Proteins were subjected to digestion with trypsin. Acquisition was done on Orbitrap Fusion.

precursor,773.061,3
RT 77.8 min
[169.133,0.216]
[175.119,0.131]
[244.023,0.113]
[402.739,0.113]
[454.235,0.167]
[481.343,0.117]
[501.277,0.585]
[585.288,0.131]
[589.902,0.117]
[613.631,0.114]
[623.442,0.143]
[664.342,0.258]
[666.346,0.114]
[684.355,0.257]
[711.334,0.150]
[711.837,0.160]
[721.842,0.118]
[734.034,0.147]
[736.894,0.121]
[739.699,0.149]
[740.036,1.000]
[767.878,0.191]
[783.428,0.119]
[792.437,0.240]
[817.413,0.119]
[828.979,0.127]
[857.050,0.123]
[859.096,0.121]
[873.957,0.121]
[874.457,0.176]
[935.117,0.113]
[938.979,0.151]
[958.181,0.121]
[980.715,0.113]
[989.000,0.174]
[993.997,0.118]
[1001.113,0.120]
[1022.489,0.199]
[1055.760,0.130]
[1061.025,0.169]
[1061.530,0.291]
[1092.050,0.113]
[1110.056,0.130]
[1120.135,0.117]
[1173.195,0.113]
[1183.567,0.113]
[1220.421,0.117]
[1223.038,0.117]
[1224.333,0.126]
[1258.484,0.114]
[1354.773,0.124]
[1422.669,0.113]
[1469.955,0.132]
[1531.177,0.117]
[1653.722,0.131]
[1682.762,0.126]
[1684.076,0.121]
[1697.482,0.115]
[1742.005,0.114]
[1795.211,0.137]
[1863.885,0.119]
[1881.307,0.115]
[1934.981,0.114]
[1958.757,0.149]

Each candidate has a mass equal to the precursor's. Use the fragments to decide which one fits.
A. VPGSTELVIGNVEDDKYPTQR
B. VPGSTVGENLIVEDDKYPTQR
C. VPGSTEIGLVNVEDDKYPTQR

A. Count the b and y ions that match: 14 for A, 8 for B and 11 for C.

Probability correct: 0.99
Peak annotations: a2 (169.13), y1 (175.12), y7^2 (454.24), y4 (501.28), int(PGSTEL) (585.29), y5 (664.34), b7-H2O (666.35), b7 (684.36), y12^2 (711.33), y12^2 iso1 (711.84), y20^3 (740.04), y13^2 (767.88), b8 (783.43), y6 (792.44), y14^2 (817.41), y15^2 (873.96), y15^2 iso1 (874.46), y17^2 (989.00), y8 (1022.49), y19^2 (1061.03), y19^2 iso1 (1061.53)